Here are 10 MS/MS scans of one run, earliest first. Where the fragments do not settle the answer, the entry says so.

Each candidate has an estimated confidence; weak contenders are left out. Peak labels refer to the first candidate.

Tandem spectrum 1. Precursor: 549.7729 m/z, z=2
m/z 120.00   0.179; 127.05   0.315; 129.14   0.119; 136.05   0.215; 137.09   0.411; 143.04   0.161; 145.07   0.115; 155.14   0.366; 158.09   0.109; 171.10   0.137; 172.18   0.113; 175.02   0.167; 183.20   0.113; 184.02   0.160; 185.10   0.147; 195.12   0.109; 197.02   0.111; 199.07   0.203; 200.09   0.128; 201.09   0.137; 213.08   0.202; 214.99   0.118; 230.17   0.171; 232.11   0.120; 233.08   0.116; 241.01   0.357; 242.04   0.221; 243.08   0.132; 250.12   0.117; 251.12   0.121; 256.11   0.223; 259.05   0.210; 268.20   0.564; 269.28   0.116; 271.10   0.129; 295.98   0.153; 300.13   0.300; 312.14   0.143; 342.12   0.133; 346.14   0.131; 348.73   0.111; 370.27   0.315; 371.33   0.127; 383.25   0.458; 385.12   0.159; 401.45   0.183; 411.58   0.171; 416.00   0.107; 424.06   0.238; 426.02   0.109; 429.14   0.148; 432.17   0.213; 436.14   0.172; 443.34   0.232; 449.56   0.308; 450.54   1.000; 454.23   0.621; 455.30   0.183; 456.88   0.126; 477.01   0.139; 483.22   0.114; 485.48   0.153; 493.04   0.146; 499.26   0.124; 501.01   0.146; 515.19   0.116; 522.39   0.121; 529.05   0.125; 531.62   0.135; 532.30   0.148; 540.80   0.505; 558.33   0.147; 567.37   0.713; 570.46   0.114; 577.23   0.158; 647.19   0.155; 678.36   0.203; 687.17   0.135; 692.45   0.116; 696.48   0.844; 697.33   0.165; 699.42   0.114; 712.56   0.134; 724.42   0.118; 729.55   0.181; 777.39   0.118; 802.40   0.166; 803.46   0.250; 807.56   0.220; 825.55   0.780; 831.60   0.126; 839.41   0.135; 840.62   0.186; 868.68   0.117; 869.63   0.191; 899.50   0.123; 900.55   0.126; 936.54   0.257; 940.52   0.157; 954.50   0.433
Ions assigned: {"y1 +K[Label:13C(6)15N(2)]": 155.14, "y2 +I": 268.20, "y3 +D": 383.25, "y4 +A": 454.23, "y5 +L": 567.37, "y6 +E": 696.48, "y7 +E": 825.55, "y8 +E": 954.50, "b2 +GS": 145.07, "b5 +EEE": 532.30, "y1-H2O": 137.09, "y6-H2O": 678.36, "y8-H2O": 936.54, "b2-H2O": 127.05, "b3-H2O": 256.11, "b4-H2O": 385.12, "prec-H2O^2": 540.80, "y4 M+1": 455.30, "y6 M+1": 697.33}
Likeliest peptide: GSEEELADIK[Label:13C(6)15N(2)]
Estimated probability: 99%
Protein's organism: Homo sapiens

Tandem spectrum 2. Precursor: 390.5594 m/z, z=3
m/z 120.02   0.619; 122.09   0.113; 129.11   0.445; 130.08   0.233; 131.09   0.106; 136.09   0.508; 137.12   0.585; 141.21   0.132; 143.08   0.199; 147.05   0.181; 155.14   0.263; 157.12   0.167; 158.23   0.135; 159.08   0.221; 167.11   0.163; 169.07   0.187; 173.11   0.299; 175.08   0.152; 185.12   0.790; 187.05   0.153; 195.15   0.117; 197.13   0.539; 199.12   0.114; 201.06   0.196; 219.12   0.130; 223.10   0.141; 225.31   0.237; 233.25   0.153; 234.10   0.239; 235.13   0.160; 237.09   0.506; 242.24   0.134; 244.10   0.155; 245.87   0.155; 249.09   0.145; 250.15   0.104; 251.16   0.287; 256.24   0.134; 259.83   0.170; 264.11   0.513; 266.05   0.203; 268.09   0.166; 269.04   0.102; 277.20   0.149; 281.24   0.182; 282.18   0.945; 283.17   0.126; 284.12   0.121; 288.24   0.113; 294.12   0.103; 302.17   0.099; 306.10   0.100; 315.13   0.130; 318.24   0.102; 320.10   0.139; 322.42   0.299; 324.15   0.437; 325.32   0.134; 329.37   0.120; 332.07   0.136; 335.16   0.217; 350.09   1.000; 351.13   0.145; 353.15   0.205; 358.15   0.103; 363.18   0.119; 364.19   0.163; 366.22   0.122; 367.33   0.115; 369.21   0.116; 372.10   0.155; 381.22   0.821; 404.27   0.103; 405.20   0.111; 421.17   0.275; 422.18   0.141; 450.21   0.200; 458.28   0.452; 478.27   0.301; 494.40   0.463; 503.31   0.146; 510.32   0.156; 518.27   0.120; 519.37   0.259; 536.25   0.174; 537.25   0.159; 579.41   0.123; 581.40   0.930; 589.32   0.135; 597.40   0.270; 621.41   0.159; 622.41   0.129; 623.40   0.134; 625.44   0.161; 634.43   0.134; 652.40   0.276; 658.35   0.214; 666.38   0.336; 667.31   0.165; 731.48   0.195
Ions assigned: {"y1 +R[Label:13C(6)15N(4)]": 185.12, "y2 +P": 282.18, "y3 +V": 381.22, "y4 +L": 494.40, "y5 +S": 581.40, "y6 +A": 652.40, "b2 +VH": 237.09, "b3 +S": 324.15, "b4 +P": 421.17, "b5 +P": 518.27, "b5^2": 259.83, "b6 +A": 589.32, "y1-H2O": 167.11, "b2-H2O": 219.12, "b3-H2O": 306.10}
Likeliest peptide: VHSPPASLVPR[Label:13C(6)15N(4)]
Estimated probability: 99%
Protein's organism: Homo sapiens

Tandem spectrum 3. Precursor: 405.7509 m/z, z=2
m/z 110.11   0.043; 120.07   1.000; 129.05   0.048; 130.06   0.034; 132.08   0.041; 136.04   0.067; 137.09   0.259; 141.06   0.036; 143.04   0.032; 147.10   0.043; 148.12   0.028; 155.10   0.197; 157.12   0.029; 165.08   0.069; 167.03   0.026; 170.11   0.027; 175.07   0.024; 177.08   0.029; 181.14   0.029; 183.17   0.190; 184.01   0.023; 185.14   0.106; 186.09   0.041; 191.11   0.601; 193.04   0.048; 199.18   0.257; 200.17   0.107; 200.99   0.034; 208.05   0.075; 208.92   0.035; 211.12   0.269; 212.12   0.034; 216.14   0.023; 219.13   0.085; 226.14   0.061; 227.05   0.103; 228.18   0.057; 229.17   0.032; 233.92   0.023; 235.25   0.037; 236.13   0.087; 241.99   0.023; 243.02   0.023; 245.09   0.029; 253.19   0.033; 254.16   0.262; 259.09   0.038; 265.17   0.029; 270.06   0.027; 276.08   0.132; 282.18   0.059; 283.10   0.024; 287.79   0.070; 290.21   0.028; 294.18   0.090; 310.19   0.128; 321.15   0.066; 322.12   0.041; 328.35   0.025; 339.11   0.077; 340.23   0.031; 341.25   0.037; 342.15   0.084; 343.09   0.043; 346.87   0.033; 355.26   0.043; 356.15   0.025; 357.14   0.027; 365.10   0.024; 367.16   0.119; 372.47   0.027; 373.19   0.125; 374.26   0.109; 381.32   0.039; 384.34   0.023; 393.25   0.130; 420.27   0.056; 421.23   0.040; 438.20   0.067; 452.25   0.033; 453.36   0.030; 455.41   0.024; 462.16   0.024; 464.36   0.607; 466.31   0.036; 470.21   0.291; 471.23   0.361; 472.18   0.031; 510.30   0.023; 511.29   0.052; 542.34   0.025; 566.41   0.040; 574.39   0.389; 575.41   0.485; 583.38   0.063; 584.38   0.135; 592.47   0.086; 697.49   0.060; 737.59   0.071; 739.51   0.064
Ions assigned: {"y1 +K[Label:13C(6)15N(2)]": 155.10, "y2 +V": 254.16, "y3 +L": 367.16, "y4 +P": 464.36, "y5 +Q": 592.47, "y6 +F": 739.51, "b2 +AF": 219.13, "y1-H2O": 137.09, "y2-H2O": 236.13, "a2": 191.11, "imm(F)": 120.07}
Likeliest peptide: AFQPLVK[Label:13C(6)15N(2)]
Estimated probability: 99%
Protein's organism: Homo sapiens

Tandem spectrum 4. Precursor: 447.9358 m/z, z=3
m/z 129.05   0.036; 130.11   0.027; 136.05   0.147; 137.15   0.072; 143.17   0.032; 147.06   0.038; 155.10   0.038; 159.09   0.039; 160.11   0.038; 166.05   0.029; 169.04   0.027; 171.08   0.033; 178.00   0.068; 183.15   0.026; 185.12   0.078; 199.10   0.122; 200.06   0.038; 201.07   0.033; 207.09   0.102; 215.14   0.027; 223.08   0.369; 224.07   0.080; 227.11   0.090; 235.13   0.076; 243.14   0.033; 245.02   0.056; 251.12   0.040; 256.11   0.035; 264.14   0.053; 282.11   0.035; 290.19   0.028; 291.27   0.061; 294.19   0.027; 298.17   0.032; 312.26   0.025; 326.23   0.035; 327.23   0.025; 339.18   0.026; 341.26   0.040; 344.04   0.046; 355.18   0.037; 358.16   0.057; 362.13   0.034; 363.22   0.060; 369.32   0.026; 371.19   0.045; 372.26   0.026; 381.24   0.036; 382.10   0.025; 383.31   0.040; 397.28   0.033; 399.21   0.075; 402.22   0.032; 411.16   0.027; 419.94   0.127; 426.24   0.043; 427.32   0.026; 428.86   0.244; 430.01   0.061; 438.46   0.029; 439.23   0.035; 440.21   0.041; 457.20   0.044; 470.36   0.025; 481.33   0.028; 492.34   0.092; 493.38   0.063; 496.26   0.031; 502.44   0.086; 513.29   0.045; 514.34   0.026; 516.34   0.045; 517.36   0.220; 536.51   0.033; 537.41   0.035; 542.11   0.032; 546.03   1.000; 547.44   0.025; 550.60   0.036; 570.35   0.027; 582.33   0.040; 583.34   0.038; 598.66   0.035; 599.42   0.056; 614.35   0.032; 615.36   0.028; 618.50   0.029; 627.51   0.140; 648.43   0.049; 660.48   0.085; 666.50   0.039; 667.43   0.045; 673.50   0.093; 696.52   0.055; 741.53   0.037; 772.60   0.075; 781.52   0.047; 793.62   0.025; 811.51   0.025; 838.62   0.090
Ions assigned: {"y1 +K[Label:13C(6)15N(2)]": 155.10, "y4 +PEK[Label:13C(6)15N(2)]": 517.36, "y6 +GV": 673.50, "y7 +V": 772.60, "b2 +IL": 227.11, "b5 +EDV": 570.35, "a2": 199.10}
Likeliest peptide: ILEDVVGVPEK[Label:13C(6)15N(2)]K[Label:13C(6)15N(2)]
Estimated probability: 45%

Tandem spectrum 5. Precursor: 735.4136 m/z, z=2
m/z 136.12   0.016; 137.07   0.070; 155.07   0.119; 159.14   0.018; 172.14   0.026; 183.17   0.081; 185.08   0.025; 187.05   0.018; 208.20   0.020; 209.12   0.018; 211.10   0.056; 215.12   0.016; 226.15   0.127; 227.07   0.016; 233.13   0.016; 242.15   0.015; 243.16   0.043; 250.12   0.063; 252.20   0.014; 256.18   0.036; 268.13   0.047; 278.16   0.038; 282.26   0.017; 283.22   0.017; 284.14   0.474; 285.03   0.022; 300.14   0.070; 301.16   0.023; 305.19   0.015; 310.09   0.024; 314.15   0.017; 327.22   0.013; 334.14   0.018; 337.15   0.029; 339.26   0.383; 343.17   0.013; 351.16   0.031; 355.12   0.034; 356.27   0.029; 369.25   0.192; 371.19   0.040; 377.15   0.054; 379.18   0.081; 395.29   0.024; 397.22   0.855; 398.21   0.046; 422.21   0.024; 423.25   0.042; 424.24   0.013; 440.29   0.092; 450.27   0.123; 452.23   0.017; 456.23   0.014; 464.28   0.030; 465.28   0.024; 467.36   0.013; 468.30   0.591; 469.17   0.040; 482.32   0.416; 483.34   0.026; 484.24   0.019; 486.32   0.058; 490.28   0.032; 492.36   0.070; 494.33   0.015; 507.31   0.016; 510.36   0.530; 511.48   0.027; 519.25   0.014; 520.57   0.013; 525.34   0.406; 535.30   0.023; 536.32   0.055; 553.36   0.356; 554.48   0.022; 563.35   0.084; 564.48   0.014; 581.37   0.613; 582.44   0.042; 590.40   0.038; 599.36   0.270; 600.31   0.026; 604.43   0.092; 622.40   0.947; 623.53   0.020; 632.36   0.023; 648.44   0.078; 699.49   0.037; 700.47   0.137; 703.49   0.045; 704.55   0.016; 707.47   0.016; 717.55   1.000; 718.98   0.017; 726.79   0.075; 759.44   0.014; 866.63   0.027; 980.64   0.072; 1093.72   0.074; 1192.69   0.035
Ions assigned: {"y1 +K[Label:13C(6)15N(2)]": 155.07, "y5": 590.40, "y6 +L": 703.49, "y7 +Y": 866.63, "y8 +N": 980.64, "y9 +L": 1093.72, "y10 +V": 1192.69, "b2 +NY": 278.16, "b3 +V": 377.15, "b4 +L": 490.28, "b5 +N": 604.43, "y1-H2O": 137.07, "a2": 250.12, "y6 M+1": 704.55}
Likeliest peptide: NYVLNYLATR[Label:13C(6)15N(4)]PK[Label:13C(6)15N(2)]
Estimated probability: 50%

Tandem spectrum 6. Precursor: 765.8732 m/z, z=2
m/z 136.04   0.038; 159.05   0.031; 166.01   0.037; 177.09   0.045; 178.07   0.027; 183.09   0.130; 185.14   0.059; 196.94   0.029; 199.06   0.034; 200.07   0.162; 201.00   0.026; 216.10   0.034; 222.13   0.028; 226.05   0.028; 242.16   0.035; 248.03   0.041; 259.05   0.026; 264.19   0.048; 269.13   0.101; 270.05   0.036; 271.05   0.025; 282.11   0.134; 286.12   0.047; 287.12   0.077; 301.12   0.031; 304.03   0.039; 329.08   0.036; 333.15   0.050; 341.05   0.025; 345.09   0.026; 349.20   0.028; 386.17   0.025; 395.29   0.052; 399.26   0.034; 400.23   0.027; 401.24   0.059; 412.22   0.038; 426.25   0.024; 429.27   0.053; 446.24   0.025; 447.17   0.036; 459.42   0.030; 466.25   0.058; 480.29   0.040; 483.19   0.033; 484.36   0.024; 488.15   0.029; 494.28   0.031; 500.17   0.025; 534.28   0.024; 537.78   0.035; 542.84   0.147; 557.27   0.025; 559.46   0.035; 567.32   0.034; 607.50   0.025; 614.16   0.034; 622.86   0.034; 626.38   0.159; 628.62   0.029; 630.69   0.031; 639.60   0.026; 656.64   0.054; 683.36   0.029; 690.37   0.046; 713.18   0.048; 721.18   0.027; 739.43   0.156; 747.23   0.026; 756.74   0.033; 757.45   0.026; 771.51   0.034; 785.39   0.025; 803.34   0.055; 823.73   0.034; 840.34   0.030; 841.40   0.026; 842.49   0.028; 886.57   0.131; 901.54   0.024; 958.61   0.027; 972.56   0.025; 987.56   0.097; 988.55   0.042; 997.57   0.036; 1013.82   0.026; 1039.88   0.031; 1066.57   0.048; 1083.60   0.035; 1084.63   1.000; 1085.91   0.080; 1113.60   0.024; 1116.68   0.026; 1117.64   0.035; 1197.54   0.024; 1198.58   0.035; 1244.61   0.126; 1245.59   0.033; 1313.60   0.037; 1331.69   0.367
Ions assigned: {"y1 +R[Label:13C(6)15N(4)]": 185.14, "y2 +P": 282.11, "y3 +L": 395.29, "y4 +A": 466.25, "y5 +C[Carbamidomethyl]": 626.38, "y6 +L": 739.43, "y7 +F": 886.57, "y8 +T": 987.56, "y9 +P": 1084.63, "y9^2": 542.84, "y10 +C[Carbamidomethyl]": 1244.61, "y11 +S": 1331.69, "b2 +AQ": 200.07, "b3 +S": 287.12, "b4 +C[Carbamidomethyl]": 447.17, "y2-H2O": 264.19, "y9-H2O": 1066.57, "b2-NH3": 183.09, "b3-H2O": 269.13, "b4-H2O": 429.27, "y8 M+1": 988.55, "y10 M+1": 1245.59}
Likeliest peptide: AQSC[Carbamidomethyl]PTFLC[Carbamidomethyl]ALPR[Label:13C(6)15N(4)]
Estimated probability: 99%
Protein's organism: Homo sapiens

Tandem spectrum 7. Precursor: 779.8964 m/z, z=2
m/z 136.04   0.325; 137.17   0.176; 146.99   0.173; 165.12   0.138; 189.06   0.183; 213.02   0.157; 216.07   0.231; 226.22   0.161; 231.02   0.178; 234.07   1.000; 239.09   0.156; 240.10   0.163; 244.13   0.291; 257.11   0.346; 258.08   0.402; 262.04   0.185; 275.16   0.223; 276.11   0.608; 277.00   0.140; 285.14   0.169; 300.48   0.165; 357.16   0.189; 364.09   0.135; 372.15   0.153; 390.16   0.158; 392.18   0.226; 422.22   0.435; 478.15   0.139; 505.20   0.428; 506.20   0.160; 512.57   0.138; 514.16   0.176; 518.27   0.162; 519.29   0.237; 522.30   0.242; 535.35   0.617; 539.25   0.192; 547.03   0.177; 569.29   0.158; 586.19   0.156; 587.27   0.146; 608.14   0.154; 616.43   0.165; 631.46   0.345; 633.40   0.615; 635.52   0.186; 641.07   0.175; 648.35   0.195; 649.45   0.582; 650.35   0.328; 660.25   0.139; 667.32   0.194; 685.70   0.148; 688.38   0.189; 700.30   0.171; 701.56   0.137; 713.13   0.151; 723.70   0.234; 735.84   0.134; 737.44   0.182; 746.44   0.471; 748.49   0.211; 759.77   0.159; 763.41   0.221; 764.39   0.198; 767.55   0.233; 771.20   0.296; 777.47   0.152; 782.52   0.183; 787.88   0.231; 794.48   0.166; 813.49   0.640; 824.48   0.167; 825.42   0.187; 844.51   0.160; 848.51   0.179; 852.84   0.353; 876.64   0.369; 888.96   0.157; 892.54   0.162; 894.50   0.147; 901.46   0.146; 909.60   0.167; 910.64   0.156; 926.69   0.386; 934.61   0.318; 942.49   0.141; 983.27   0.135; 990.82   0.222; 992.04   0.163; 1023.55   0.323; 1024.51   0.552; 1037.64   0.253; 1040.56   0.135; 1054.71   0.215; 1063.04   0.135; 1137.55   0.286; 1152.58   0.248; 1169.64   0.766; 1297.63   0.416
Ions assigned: {"y2 +QK": 275.16, "y3 +F": 422.22, "y4 +I": 535.35, "y6 +YD": 813.49, "y7 +I": 926.69, "y8 +Q": 1054.71, "y9 +D": 1169.64, "y10 +K": 1297.63, "y10^2": 649.45, "b2 +[Carbamidomethyl]-GF": 262.04, "b3 +K": 390.16, "b4 +D": 505.20, "b5 +Q": 633.40, "b6 +I": 746.44, "b8 +YD": 1024.51, "b9 +I": 1137.55, "y2-H2O": 257.11, "y9-NH3": 1152.58, "b2-H2O": 244.13, "b3-H2O": 372.15, "a2": 234.07, "b7 or y7-NH3": 909.60, "prec-H2O^2": 771.20, "imm(Y)": 136.04, "b4 M+1": 506.20}
Likeliest peptide: [Carbamidomethyl]-GFKDQIYDIFQK
Estimated probability: 65%

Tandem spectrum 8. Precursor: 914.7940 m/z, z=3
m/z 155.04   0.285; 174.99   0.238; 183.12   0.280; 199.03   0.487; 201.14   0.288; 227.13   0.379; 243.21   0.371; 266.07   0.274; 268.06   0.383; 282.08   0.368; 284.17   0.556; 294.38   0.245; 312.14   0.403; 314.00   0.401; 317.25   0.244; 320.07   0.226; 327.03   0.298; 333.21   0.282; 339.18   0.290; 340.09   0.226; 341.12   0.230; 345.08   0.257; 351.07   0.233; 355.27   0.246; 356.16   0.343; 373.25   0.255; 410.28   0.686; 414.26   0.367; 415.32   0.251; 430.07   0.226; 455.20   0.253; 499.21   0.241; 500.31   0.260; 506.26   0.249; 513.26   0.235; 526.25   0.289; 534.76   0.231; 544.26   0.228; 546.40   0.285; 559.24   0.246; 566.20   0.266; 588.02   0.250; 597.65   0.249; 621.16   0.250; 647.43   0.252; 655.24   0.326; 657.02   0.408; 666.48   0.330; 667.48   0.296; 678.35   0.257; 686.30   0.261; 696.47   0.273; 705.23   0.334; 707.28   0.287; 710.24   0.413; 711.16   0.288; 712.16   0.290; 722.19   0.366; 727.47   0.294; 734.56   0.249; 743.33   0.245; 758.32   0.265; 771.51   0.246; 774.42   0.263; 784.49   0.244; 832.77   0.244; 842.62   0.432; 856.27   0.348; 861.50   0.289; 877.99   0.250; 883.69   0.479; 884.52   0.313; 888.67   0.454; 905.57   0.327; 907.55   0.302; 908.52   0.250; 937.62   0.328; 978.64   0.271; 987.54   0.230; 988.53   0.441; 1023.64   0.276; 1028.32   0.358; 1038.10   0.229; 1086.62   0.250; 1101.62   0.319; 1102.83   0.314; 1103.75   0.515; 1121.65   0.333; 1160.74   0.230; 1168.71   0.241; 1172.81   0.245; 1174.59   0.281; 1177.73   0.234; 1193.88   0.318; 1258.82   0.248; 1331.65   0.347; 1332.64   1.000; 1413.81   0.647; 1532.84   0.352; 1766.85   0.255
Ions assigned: {"y1 +K[Label:13C(6)15N(2)]": 155.04, "y6": 678.35, "y8 +FY": 988.53, "y9 +D": 1103.75, "y10 +A": 1174.59, "y10^2": 588.02, "y12 +GT": 1332.64, "y14 +SL": 1532.84, "y16 +YA": 1766.85, "y22^2": 1193.88, "y23^2 +E": 1258.82, "b2 +LL": 227.13, "b3 +E": 356.16, "b14^2": 734.56, "b17^2 +TAD": 877.99, "y5-H2O": 559.24, "b10-H2O": 1121.65, "a2": 199.03}
Likeliest peptide: LLESLGYSLYASLGTADFYTEHGVK[Label:13C(6)15N(2)]
Estimated probability: 90%
Protein's organism: Homo sapiens

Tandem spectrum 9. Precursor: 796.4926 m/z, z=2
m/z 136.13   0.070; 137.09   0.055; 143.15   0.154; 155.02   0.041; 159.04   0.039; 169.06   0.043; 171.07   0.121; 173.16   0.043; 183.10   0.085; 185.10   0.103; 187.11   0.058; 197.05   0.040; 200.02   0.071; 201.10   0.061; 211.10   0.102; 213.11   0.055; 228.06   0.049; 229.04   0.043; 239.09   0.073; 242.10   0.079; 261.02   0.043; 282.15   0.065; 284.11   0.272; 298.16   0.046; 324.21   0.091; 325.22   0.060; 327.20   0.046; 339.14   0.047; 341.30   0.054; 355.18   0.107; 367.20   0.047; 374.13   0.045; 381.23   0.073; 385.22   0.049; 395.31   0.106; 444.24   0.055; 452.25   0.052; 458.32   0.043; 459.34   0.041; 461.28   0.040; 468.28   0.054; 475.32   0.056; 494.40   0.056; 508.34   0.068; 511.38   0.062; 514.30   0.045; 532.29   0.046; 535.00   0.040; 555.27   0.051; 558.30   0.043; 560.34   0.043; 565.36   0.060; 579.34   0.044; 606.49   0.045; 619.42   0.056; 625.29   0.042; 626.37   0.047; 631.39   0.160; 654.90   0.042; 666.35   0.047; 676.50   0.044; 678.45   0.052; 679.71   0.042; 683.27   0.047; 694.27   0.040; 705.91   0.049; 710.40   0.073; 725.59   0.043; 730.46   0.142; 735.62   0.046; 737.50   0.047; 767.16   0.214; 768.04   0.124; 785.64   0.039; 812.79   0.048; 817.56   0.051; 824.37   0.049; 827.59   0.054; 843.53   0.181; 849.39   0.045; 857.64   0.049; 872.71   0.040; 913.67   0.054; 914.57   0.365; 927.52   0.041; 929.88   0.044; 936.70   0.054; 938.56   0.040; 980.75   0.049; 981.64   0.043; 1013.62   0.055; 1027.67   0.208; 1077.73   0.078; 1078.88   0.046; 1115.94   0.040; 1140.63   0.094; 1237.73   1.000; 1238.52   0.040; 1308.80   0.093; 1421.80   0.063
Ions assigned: {"y1 +R[Label:13C(6)15N(4)]": 185.10, "y2 +P": 282.15, "y3 +V": 381.23, "y4 +S": 468.28, "y5 +Y": 631.39, "y6 +V": 730.46, "y7 +L": 843.53, "y8 +A": 914.57, "y9 +I": 1027.67, "y9^2": 514.30, "y10 +L": 1140.63, "y11 +P": 1237.73, "y12 +A": 1308.80, "y12^2": 654.90, "y13 +L": 1421.80, "b2 +AV": 171.07, "b3 +L": 284.11, "b4 +A": 355.18, "b5 +P": 452.25, "b6 +L": 565.36, "b7 +I": 678.45, "a2": 143.15, "a4": 327.20, "imm(Y)": 136.13}
Likeliest peptide: AVLAPLIALVYSVPR[Label:13C(6)15N(4)]
Estimated probability: 99%
Protein's organism: Homo sapiens

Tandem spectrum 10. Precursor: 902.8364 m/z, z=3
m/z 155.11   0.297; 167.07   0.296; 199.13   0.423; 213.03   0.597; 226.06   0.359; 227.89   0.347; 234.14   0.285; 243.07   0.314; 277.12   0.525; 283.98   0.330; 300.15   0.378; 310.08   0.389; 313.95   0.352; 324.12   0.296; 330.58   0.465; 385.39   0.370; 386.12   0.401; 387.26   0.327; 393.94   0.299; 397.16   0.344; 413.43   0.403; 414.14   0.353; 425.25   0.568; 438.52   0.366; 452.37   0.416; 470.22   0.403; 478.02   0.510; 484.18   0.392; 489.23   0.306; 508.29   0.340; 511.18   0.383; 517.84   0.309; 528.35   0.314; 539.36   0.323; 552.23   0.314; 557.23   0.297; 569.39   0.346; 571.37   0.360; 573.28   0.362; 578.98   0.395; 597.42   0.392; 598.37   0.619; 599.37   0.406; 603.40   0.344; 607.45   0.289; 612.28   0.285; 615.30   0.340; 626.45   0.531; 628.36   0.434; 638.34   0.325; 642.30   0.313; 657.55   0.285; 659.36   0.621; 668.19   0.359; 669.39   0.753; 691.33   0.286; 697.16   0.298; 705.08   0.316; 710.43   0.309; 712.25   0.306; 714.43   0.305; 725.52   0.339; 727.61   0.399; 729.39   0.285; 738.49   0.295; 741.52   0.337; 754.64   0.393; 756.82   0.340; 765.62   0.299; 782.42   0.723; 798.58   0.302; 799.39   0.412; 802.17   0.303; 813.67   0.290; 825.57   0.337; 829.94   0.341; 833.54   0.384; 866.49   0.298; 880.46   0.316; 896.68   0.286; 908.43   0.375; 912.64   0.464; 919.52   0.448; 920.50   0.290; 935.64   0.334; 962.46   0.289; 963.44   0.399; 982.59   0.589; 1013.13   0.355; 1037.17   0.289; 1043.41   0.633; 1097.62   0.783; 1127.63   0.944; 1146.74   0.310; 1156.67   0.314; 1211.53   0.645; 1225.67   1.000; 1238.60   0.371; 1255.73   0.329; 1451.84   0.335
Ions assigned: {"y1 +K[Label:13C(6)15N(2)]": 155.11, "y6": 598.37, "y7 +A": 669.39, "y8 +L": 782.42, "y10 +SL": 982.59, "y11 +D": 1097.62, "y12 +Q": 1225.67, "y14 +LL": 1451.84, "b6": 659.36, "b11": 1156.67, "b12 +V": 1255.73, "b14^2 +LL": 741.52, "y2-H2O": 234.14}
Likeliest peptide: SDQTNILSALLVLLQDSLLATASSPK[Label:13C(6)15N(2)]
Estimated probability: 90%
Protein's organism: Homo sapiens

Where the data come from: The biological material was derived from Homo sapiens. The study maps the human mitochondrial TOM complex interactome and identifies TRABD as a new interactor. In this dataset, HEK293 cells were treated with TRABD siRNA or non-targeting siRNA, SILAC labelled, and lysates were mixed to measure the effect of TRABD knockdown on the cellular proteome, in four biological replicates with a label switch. Sample conditions: strain: HEK293 Flp-In T-REx; material: whole cell lysate; medium: SILAC DMEM high glucose with 10% dialyzed FBS; time: 72 h after siRNA transfection; silac mix: TRABD siRNA versus non-targeting siRNA. The protease used was trypsin. The spectra come from Orbitrap Ascend, and fragmentation was by HCD. Fragment m/z values are accurate only to about 0.5.